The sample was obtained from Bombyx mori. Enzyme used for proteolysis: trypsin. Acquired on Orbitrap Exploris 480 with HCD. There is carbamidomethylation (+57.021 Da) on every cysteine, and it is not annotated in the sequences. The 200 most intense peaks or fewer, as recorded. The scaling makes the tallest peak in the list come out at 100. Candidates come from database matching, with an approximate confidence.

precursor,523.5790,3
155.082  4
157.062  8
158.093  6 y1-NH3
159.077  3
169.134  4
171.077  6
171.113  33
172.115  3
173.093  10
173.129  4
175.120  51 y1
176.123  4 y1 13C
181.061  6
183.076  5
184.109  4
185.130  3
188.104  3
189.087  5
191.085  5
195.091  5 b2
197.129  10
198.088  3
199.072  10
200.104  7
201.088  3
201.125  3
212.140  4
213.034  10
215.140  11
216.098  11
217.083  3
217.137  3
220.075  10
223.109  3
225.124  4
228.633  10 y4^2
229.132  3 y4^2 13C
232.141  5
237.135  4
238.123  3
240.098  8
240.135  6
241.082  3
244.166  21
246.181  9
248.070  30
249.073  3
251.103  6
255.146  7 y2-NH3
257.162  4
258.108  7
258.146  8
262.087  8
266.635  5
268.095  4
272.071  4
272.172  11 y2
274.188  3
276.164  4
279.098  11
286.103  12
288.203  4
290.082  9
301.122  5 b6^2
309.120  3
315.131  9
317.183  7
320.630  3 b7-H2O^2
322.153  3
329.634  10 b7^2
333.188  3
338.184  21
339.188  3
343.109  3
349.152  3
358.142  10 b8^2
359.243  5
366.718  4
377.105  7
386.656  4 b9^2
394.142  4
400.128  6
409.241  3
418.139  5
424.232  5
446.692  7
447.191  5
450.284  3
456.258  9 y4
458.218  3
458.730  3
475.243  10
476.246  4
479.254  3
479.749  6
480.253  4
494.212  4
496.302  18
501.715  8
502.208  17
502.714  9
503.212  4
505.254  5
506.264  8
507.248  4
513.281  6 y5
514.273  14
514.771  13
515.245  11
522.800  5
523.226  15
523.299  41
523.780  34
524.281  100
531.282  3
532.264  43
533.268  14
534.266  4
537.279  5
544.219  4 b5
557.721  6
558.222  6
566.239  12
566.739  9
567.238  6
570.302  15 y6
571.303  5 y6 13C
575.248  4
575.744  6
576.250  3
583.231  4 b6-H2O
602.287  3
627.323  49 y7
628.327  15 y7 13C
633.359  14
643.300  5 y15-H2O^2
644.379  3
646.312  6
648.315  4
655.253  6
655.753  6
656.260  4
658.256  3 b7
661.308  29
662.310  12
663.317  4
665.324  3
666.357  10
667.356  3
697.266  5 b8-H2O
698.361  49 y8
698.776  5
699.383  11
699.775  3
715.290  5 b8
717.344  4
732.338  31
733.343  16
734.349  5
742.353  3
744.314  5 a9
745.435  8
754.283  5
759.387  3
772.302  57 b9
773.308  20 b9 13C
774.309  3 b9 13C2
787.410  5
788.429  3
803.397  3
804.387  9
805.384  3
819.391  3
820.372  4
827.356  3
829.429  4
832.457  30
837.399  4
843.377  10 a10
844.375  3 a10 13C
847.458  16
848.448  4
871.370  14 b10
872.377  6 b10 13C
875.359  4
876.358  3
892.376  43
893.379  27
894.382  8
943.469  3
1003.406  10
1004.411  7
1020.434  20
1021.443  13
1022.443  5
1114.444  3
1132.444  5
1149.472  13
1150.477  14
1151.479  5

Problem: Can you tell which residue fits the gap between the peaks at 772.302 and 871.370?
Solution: Measured gap 99.068 versus residue mass 99.068: a match to valine (V).

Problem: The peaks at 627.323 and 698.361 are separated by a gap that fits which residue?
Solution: The two peaks differ by 71.038; this matches alanine (A), residue mass 71.037.

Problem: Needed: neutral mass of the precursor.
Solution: 1567.715 Da [(m/z − 1.00728) × 3].

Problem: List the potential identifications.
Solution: HGAYDGGGGVAGGGPSPR (prob. 99%)
Further peaks fit a co-eluting peptide: GLSCEQCAEGHYR (3+), giving b2 171.11, b3 258.15, y2 338.18, y3 475.24, y4 532.26, y5 661.31, y7 892.38, y8 1020.43, y9 1149.47